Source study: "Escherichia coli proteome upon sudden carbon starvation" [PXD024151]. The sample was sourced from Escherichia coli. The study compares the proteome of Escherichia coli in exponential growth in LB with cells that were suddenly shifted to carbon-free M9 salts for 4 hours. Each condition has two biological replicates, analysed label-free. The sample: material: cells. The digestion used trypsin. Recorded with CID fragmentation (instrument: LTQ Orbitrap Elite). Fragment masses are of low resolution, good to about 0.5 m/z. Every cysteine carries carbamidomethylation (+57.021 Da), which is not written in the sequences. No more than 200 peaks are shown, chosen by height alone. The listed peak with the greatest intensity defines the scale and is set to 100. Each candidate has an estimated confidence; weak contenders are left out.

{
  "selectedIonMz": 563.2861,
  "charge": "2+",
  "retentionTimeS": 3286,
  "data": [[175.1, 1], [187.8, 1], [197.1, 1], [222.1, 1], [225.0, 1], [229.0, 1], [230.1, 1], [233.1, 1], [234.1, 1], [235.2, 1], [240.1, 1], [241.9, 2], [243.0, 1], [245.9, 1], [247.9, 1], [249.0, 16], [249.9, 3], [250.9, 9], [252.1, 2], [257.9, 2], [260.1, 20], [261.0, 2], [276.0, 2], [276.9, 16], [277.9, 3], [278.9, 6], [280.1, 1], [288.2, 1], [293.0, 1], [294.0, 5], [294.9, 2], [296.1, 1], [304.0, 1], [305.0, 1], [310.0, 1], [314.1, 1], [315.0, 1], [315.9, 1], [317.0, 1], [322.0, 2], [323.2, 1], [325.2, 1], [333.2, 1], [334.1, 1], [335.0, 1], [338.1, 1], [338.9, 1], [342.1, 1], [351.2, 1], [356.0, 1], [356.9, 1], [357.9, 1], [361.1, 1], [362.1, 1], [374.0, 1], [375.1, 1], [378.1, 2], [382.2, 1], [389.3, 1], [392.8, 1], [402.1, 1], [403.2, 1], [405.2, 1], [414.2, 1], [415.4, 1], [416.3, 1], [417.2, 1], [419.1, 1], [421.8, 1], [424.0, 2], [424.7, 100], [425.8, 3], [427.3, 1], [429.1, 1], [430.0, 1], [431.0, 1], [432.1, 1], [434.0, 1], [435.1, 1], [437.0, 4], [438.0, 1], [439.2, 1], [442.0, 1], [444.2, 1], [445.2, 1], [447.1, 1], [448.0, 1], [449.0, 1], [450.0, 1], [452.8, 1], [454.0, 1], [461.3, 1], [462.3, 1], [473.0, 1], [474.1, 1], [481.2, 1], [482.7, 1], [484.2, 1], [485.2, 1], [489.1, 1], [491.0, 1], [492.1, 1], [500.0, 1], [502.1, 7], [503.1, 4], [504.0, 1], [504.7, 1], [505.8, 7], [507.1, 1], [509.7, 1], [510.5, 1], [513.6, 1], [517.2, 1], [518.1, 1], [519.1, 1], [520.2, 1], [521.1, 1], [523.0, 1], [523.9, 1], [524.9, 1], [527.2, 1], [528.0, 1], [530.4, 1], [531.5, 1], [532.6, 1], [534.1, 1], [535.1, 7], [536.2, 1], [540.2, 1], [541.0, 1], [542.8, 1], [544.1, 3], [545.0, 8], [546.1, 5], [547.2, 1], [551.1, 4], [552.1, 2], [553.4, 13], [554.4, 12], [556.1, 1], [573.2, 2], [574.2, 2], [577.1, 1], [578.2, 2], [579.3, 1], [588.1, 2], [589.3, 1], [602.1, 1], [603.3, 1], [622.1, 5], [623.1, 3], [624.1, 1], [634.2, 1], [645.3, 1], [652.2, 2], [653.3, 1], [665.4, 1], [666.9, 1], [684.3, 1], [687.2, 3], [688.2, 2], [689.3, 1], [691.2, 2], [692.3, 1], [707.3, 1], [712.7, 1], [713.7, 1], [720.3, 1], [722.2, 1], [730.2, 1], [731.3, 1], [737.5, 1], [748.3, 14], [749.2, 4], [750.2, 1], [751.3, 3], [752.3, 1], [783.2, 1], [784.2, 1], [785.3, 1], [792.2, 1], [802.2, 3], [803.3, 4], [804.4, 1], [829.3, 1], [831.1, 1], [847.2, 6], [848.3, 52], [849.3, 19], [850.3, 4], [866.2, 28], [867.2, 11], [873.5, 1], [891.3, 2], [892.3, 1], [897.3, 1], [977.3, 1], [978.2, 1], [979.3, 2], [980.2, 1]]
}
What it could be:
#1 DYVGGMKDLK | 99%
PTMs: none
Formula: C49H80N12O16S
Theoretical neutral mass: 1124.5536 Da
Precursor mass error: +3.6 ppm
Matched intensity: 33%
Bonds covered: 7 of 9
Protein: Poly(A) polymerase I (pcnB, P0ABF3)
Position in protein: 179-188
Protein's organism: Escherichia coli
Observed mass: 1124.558 Da
Residues the ladder does not order: D1-Y2, G5-M6
Matched peaks:
- b8-18, 848.3
- b8, 866.2
- y2, 260.1
- b8-18 iso1, 849.3
- y7, 748.3
- b8 iso1, 867.2
- a2, 250.9
- b2, 278.9
- y8, 847.2
- y7 iso1, 749.2
- b6, 623.1
- b7, 751.3
- b9, 979.3
- y6, 691.2
- b7 iso1, 752.3
- b9 iso1, 980.2
- b6 iso1, 624.1
- y6 iso1, 692.3